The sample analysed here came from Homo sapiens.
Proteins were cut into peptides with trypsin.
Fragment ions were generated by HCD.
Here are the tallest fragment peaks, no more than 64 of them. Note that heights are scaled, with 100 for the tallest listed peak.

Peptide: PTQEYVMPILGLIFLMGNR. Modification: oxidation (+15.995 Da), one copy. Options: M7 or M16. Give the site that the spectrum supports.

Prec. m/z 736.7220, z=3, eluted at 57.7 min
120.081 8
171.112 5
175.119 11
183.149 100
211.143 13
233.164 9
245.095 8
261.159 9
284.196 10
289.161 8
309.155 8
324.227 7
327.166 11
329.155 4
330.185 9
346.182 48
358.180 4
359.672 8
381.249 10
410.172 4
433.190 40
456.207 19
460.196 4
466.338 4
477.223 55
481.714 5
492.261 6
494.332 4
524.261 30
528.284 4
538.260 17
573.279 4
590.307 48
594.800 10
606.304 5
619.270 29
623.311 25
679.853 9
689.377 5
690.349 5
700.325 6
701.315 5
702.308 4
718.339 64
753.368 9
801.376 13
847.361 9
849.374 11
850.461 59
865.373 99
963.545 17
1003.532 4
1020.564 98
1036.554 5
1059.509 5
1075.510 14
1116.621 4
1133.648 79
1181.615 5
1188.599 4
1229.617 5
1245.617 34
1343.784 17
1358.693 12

The modified residue is M7: PTQEYVM[Oxidation]PILGLIFLMGNR. M7, not M16, is consistent with b7+ at 865.373, y9+ at 1020.564 and y10+ at 1133.648.

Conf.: 0.99
Peak assignments: 175.119 [y1+ +R] | 289.161 [y2+ +N] | 346.182 [y3+ +G] | 477.223 [y4+ +M] | 590.307 [y5+ +L] | 850.461 [y7+ +IF] | 963.545 [y8+ +L] | 1020.564 [y9+ +G] | 1133.648 [y10+ +L] | 1343.784 [y12+ +PI] | 327.166 [b3+ +PTQ] | 456.207 [b4+ +E] | 619.270 [b5+ +Y] | 718.339 [b6+ +V] | 865.373 [b7+ +M[Oxidation]] | 1075.510 [b9+ +PI] | 1188.599 [b10+ +L] | 1245.617 [b11+ +G] | 1358.693 [b12+ +L] | 329.155 [y3-NH3+] | 460.196 [y4-NH3+] | 573.279 [y5-NH3+] | 1003.532 [y9-NH3+] | 1116.621 [y10-NH3+] | 309.155 [b3-H2O+] | 700.325 [b6-H2O+] | 701.315 [b6-NH3+] | 801.376 [b7-CH4SO+] | 847.361 [b7-H2O+] | 1181.615 [b11-CH4SO+] | 171.112 [a2+] | 690.349 [a6+] | 183.149 [int. PI-CO] | 211.143 [int. PI] | 233.164 [int. IF-CO] | 245.095 [int. M[Oxidation]P] | 261.159 [int. IF] | 284.196 [int. ILG] | 324.227 [int. PIL] | 358.180 [int. M[Oxidation]PI] | 381.249 [int. PILG] | 410.172 [int. YVM[Oxidation]] | 494.332 [int. PILGL] | 120.081 [F immonium]